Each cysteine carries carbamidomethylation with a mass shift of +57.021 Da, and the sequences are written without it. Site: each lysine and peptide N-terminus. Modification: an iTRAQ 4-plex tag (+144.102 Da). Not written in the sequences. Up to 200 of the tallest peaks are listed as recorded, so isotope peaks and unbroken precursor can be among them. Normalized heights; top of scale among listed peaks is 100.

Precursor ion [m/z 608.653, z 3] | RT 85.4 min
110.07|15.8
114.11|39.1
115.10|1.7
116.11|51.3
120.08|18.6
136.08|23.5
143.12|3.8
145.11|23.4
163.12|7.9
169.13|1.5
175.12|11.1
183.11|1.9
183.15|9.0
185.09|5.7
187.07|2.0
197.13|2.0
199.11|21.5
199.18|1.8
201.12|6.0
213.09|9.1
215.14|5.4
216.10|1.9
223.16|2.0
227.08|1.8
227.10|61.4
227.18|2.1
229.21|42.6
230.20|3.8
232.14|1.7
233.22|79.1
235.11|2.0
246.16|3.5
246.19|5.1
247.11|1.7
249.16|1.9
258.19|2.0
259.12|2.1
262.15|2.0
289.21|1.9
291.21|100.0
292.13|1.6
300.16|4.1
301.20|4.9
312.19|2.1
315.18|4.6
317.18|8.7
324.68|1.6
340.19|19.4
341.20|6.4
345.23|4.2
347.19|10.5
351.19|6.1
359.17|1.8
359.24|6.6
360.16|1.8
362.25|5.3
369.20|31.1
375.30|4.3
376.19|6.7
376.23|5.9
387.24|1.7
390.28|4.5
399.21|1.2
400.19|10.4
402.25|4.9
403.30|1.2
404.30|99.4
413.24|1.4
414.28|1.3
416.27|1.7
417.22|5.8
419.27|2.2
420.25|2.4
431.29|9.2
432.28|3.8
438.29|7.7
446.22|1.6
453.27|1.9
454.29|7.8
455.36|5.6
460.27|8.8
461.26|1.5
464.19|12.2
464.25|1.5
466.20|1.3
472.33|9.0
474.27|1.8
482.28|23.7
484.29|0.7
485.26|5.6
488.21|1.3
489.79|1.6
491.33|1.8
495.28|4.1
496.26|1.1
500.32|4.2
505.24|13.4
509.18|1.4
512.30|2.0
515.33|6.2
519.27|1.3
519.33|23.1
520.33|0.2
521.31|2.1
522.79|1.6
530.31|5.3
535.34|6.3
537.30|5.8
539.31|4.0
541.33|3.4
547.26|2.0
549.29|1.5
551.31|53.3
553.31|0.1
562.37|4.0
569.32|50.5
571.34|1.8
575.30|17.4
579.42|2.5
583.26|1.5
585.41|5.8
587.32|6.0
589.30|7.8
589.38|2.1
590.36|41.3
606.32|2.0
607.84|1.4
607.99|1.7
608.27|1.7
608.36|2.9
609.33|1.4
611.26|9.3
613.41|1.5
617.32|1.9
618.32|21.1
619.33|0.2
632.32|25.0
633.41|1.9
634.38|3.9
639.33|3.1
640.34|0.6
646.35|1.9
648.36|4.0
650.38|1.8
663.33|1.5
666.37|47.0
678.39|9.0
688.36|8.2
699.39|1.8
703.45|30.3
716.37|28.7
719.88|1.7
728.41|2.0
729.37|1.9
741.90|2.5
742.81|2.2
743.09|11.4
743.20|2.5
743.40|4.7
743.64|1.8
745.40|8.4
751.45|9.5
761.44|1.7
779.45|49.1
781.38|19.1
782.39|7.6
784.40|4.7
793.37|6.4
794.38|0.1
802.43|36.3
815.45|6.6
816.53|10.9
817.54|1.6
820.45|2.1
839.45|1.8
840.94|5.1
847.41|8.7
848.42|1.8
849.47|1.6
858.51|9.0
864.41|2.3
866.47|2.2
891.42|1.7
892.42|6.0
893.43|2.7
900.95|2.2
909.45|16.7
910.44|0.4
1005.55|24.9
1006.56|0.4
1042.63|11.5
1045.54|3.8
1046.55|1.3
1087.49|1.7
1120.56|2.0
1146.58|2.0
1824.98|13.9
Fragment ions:
114.11 reporter
116.11 reporter
136.08 Imm-Y
145.11 intact tag
175.12 y1
262.15 y2
347.19 b2
359.17 y3-NH3
376.19 y3
432.28 a3
446.22 y7-H2O++
460.27 b3
488.21 y4-NH3
505.24 y4
575.30 b4
618.32 y5
632.32 b5
745.40 b6
781.38 y6
784.40 b7-H2O
802.43 b7
891.42 y7-H2O
892.42 y7-NH3
909.45 y7
Sequences that fit:
- AMLDGLGIQYIENSR 99%
Modifications: only the fixed ones
Chemical formula: C76[13C]3H130N21[15N]O25S
Monoisotopic mass: 1822.9369 Da
Intensity explained: 20%
Bond coverage: 13 of 14
Protein: Histidine--tRNA ligase (hisS, Q5F9G8)
Organism: Neisseria gonorrhoeae
Order taken from the database: A1-M2
Probable second peptide in the scan: SHISPIPEILADIK, 3+, precursor 607.70. Ions: y1 291.21, b2 369.20, y2 404.30, b3 482.28, y3 519.33, b4 569.32, y4 590.36, b5 666.37, y5 703.45, b6 779.45, y6 816.53, b8 1005.55, y8 1042.63

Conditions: Material from Neisseria gonorrhoeae was analysed. Sample conditions: material: cells; medium: GC agar; time: 20 h growth; extract: whole-cell lysate, tryptic peptides; itraq channels: reference strain ATCC 49226 (114) and three cephalosporin-resistant clinical isolates (115, 116, 117). Proteolysis: trypsin. MS instrument: Q Exactive.